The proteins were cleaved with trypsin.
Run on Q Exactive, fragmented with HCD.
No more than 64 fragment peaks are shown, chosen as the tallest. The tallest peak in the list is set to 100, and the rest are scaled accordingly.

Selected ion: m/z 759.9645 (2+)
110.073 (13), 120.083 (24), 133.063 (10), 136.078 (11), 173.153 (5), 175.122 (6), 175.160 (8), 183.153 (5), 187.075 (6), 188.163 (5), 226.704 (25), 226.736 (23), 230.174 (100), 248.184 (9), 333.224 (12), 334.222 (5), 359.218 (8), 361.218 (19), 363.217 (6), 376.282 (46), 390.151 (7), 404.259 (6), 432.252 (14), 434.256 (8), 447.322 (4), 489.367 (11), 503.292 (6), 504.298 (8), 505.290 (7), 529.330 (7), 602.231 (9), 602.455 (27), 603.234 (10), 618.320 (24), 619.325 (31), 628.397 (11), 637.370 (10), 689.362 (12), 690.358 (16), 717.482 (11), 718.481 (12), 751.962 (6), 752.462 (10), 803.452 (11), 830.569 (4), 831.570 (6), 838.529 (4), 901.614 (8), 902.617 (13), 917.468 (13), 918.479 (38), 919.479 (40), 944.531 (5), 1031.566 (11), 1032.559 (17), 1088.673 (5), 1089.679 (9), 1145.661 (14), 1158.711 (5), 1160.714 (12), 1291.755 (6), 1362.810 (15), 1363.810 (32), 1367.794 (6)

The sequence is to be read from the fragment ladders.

The neutral mass of the precursor (m/z 759.9645, 2+) is 1517.914 Da.

The y series is read from the C-terminus and starts from water plus a proton (19.018):
y1 376.282: +357.264 = K(+229.16)
y2 489.367: +113.085 = L/I
y3 602.455: +113.088 = L/I
y4 717.482: +115.027 = D
y5 830.569: +113.087 = L/I
y6 901.614: +71.045 = A
y? 1158.711: +257.097 = possibly A + W, or C(+57.02) + P, or E + Q
How far from the last y ion to MH+? 360.21 = M with the terminal +229.16

b series, read from the N-terminus, starting from a proton (1.007):
b1 361.218: +360.211 = M with the terminal +229.16
b2 432.252: +71.034 = A
b3 503.292: +71.040 = A
b4 618.320: +115.028 = D
b5 689.362: +71.042 = A
b7 917.468: +228.106 = possibly D + L/I, or E + V, or M + P
The last b ion falls 583.44 short of MH+ minus water, which corresponds to a gap (residues unknown)

This spectrum was matched to (+229.16)-MAADAIDLLK(+229.16), which has a computed mass of 1517.889 Da. The masses do not tell L from I, so that choice is not read from the ladders.

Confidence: high
Ions assigned: 230.174 tag ion, 333.224 a(1), 334.222 a(1) M+1, 361.218 b(1), 376.282 y(1), 404.259 a(2), 432.252 b(2), 489.367 y(2), 503.292 b(3), 602.455 y(3), 618.320 b(4), 689.362 b(5), 717.482 y(4), 830.569 y(5), 901.614 y(6), 917.468 b(7), 1158.711 y(9)